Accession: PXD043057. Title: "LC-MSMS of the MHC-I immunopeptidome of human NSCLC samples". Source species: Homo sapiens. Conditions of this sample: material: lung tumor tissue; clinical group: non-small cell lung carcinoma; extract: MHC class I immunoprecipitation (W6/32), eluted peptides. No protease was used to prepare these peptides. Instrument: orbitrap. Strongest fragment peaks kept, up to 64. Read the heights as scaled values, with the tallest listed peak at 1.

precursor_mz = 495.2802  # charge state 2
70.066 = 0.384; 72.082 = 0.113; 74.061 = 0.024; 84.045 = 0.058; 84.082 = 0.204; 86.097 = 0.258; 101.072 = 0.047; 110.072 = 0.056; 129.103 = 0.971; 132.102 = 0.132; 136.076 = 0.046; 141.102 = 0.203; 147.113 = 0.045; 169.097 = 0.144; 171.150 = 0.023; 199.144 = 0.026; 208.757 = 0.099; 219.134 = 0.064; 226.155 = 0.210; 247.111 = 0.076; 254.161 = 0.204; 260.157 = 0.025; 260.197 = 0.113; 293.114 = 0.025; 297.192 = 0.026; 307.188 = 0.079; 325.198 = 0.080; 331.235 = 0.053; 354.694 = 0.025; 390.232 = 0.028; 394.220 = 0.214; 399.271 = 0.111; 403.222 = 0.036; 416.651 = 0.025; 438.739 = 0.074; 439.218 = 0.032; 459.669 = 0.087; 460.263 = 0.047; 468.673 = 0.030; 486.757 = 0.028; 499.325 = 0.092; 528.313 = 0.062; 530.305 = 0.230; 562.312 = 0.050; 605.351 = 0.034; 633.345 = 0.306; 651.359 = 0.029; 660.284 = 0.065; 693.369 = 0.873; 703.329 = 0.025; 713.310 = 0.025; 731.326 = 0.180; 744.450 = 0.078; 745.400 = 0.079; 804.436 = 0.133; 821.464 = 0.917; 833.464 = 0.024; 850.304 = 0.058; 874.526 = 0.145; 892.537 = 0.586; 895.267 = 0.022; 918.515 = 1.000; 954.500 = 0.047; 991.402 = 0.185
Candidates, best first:
* APKYGRGQL: high, 99%
Mods: none; Theoretical neutral mass: 988.5454 Da; Bond coverage: 5 of 8; Protein: Microtubule organization protein AKNA (AKNA, Q7Z591); Residues: 346-354; Precursor neutral mass: 988.546 Da
Explained peaks:
* 70.066 = P immonium
* 84.045 = Q-17 immonium
* 84.082 = K-17 immonium
* 86.097 = L/I immonium
* 101.072 = Q immonium
* 132.102 = y1
* 136.076 = Y immonium
* 141.102 = a2
* 169.097 = b2
* 226.155 = internal-PK
* 297.192 = b3
* 530.305 = y5
* 693.369 = y6
* 804.436 = y7-17
* 821.464 = y7
* 918.515 = y8